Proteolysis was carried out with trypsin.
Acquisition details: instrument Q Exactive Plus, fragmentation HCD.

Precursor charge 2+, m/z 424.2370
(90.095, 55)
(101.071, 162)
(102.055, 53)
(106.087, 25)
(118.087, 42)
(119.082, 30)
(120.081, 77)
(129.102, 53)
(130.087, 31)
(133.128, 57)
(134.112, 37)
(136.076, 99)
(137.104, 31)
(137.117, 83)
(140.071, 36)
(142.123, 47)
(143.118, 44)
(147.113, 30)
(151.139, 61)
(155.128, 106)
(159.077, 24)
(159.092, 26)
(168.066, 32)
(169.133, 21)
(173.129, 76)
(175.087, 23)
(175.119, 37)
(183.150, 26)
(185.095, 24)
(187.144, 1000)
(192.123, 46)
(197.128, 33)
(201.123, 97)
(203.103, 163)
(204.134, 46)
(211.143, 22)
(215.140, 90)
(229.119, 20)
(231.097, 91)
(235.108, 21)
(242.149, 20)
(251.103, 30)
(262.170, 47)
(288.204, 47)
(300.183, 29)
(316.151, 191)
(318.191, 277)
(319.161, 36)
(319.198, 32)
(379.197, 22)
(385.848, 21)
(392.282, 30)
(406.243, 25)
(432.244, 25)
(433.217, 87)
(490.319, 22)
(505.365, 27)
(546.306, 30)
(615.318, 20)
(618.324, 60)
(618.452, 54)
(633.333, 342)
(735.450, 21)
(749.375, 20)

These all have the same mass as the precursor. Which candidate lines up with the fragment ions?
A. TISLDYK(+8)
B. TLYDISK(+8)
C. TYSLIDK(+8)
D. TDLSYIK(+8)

Answer: A, TISLDYK(+8). Matched b and y ions: 6 for A, 3 for B, 1 for C and 1 for D.

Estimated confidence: confident, 99%
Fragment ions:
y1+ +K(+8) 155.128
y2+ +Y 318.191
y3+ +D 433.217
y4+ +L 546.306
y5+ +S 633.333
b2+ +TI 215.140
y1-H2O+ 137.117
y2-H2O+ 300.183
y5-H2O+ 615.318
b2-H2O+ 197.128
a2+ 187.144
int. IS-CO 173.129
int. IS 201.123
int. LD 229.119
int. SLD 316.151
Y immonium 136.076